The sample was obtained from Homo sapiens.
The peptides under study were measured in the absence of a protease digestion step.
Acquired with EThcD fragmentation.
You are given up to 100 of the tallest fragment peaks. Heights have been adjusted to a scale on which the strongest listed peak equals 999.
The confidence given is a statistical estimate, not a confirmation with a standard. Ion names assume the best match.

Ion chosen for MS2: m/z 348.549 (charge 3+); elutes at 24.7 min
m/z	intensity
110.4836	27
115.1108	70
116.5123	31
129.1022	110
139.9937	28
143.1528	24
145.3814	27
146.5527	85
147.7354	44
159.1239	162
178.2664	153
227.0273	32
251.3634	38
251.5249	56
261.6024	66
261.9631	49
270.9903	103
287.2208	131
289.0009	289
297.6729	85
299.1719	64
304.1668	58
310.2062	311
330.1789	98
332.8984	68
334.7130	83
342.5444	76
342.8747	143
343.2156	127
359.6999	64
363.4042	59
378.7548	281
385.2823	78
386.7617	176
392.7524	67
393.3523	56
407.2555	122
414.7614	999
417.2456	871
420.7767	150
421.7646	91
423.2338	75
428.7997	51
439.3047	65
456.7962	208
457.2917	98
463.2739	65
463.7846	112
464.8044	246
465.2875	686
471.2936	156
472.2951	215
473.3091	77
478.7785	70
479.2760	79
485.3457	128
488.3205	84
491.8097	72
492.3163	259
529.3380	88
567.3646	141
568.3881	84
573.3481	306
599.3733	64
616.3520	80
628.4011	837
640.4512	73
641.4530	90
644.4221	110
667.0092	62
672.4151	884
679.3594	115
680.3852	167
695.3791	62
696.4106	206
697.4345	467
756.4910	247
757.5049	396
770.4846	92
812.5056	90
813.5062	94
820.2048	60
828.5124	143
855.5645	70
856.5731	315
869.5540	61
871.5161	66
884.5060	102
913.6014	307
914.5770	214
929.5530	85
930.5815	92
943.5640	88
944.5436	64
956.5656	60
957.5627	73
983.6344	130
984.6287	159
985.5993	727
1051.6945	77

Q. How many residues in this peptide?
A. It has 9 residues.

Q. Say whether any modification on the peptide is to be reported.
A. No, there is none to report.

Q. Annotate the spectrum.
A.
488.32  y4
644.42  y5
386.76  y6²⁺
464.80  y8²⁺
310.21  y8³⁺
472.30  z4
628.40  z5
756.49  z6
378.75  z6²⁺
855.56  z7
456.80  z8²⁺
417.25  c4
573.35  c5
672.42  c6
828.51  c7
414.76  c7²⁺
929.55  c8
465.29  c8²⁺
471.29  y4-NH3
473.31  z4+H
757.50  z6+H
856.57  z7+H
342.54  precursor-H2O³⁺
342.87  precursor-NH3³⁺

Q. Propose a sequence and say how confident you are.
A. DGVKRVRTL (99%)